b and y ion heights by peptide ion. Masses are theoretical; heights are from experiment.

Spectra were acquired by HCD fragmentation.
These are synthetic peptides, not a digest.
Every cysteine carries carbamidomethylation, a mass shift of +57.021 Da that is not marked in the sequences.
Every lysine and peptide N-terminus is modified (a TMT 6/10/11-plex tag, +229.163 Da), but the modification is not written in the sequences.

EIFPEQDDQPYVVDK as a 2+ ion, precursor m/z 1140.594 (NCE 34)
359.213 78 b1
376.276 93 y1
472.297 86 b2
491.303 34 y2
590.371 38 y3
619.365 100 b3
689.440 15 y4
716.418 3 b4
831.415 4 y12(2+)
845.461 14 b5
852.503 5 y5
904.949 5 y13(2+)
949.556 50 y6
973.519 9 b6
1077.614 20 y7
1088.546 13 b7
1192.641 15 y8
1203.573 28 b8
1307.668 6 y9
1331.632 18 b9
1435.727 3 y10
1564.769 2 y11
1661.822 13 y12
1690.816 2 b12
1808.890 3 y13

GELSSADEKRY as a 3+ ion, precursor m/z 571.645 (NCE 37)
182.081 6 y1
287.192 6 b1
338.182 4 y2
348.224 46 y3(2+)
412.745 100 y4(2+)
416.234 42 b2
470.258 5 y5(2+)
505.777 4 y6(2+)
529.318 31 b3
549.293 5 y7(2+)
592.809 8 y8(2+)
616.350 26 b4
649.351 24 y9(2+)
688.377 25 b9(2+)
695.440 4 y3
703.382 26 b5
713.872 6 y10(2+)
774.419 10 b6
824.483 6 y4
889.446 70 b7
939.510 3 y5
1010.547 2 y6
1018.489 16 b8
1097.579 4 y7
1184.611 8 y8
1297.695 2 y9

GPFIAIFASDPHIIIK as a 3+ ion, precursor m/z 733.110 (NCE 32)
287.192 2 b1
376.276 20 y1
426.797 18 y5(2+)
475.323 100 y6(2+)
489.360 31 y2
531.313 4 b3
576.353 2 y8(2+)
602.444 65 y3
611.871 2 y9(2+)
644.397 10 b4
685.406 2 y10(2+)
715.434 8 b5
715.528 41 y4
741.901 33 b12(2+)
798.443 14 b13(2+)
828.518 20 b6
852.587 6 y5
854.985 8 b14(2+)
911.527 2 b15(2+)
949.640 12 y6
975.586 8 b7
1046.624 6 b8
1133.656 4 b9
1151.699 4 y8
1222.736 2 y9
1248.683 73 b10

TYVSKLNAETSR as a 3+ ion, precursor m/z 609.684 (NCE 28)
175.119 54 y1
262.151 5 y2
331.218 22 b1
363.199 62 y3
494.281 12 b2
519.323 25 b5(2+)
574.335 6 y8(2+)
575.865 33 b6(2+)
593.350 15 b3
617.851 27 y9(2+)
632.887 39 b7(2+)
667.385 21 y10(2+)
668.405 25 b8(2+)
677.321 11 y6
732.927 100 b9(2+)
748.917 34 y11(2+)
783.451 22 b10(2+)
790.405 8 y7
826.967 40 b11(2+)

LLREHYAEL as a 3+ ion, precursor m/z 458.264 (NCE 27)
132.102 21 y1
261.145 2 y2
371.245 1 b4(2+)
439.774 53 b5(2+)
521.306 36 b6(2+)
556.824 66 b7(2+)
621.346 100 b8(2+)

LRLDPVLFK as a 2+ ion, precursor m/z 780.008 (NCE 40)
343.254 12 b1
364.237 2 b4(2+)
376.276 81 y1
499.355 10 b2
518.839 2 b7(2+)
523.344 18 y2
612.439 5 b3
636.428 12 y3
727.466 100 b4
832.549 44 y5
923.588 3 b6
1036.672 4 b7
1183.740 3 b8

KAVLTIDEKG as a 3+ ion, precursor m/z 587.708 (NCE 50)
294.218 65 b1(2+)
329.736 100 b2(2+)
379.270 70 b3(2+)
433.297 27 y2
435.812 23 b4(2+)
486.336 10 b5(2+)
562.340 22 y3
587.428 22 b1
600.392 12 b7(2+)
658.465 16 b2
677.367 15 y4
757.534 11 b3
790.451 4 y5
870.618 5 b4
891.498 4 y6
971.665 3 b5
1004.583 2 y7
1199.776 2 b7

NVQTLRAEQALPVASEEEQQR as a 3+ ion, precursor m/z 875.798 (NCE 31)
175.119 12 y1
303.178 2 y2
344.213 9 b1
431.236 11 y3
443.282 6 b2
471.290 7 b6(2+)
506.809 1 b7(2+)
560.279 10 y4
571.340 26 b3
586.781 18 y10(2+)
635.359 12 b9(2+)
670.878 40 b10(2+)
672.388 3 b4
689.321 10 y5
727.420 100 b11(2+)
775.946 8 b12(2+)
785.472 5 b5
818.364 4 y6
825.480 18 b13(2+)
860.999 11 b14(2+)
904.515 6 b15(2+)
905.396 13 y7
920.961 1 y16(2+)
969.036 10 b16(2+)
976.433 20 y8
1028.027 3 y18(2+)
1033.558 14 b17(2+)
1075.501 8 y9
1092.056 8 y19(2+)
1098.079 15 b18(2+)
1141.590 10 y20(2+)
1162.108 4 b19(2+)
1172.554 80 y10
1226.137 8 b20(2+)
1269.711 1 b9
1285.638 6 y11
1340.748 4 b10
1356.675 5 y12
1453.832 14 b11
1484.734 7 y13
1684.814 2 y15